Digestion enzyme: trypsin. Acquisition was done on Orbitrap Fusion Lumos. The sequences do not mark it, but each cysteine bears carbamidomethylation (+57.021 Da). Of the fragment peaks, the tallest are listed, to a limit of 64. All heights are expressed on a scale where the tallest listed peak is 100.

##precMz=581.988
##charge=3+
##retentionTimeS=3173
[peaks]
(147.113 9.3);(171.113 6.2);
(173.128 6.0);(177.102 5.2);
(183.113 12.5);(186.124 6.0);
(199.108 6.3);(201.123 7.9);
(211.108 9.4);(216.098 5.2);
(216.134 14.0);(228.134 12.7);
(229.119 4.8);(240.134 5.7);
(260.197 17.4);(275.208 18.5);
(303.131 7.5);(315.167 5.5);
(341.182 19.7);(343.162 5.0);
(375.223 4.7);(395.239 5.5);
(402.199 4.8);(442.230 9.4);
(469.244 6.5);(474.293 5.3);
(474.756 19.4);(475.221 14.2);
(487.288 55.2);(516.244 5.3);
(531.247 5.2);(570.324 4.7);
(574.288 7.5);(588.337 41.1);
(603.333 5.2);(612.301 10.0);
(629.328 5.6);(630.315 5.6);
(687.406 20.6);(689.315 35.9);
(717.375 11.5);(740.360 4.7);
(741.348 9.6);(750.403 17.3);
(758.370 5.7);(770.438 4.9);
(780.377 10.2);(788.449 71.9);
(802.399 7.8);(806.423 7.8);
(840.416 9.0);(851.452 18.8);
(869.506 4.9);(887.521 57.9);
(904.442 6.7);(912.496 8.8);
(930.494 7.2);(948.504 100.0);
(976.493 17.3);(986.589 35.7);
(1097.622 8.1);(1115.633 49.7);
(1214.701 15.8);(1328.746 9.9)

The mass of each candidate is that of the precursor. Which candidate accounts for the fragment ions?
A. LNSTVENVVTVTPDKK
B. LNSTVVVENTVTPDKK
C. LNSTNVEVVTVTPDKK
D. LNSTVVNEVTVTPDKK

C, sequence LNSTNVEVVTVTPDKK. Matching b and y ions: 12 for A, 9 for B, 15 for C and 10 for D.

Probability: 99%
Peak labels:
  147.113 y(1) +K
  275.208 y(2) +K
  487.288 y(4) +PD
  588.337 y(5) +T
  687.406 y(6) +V
  788.449 y(7) +T
  887.521 y(8) +V
  986.589 y(9) +V
  1115.633 y(10) +E
  1214.701 y(11) +V
  1328.746 y(12) +N
  228.134 b(2) +LN
  315.167 b(3) +S
  629.328 b(6) +TNV
  758.370 b(7) +E
  570.324 y(5)-18
  770.438 y(7)-18
  869.506 y(8)-18
  1097.622 y(10)-18
  750.403 y(14)-17^2+
  211.108 b(2)-17
  612.301 b(6)-17
  740.360 b(7)-18
  741.348 b(7)-17
  840.416 b(8)-17
  171.113 internal TP-28
  173.128 internal VT-28
  183.113 internal VT-18
  199.108 internal TP
  201.123 internal VT
  216.098 internal TN
  229.119 internal VE
  303.131 internal NST
  341.182 internal PDK
  343.162 internal NVE
  402.199 internal STNV
  442.230 internal NVEV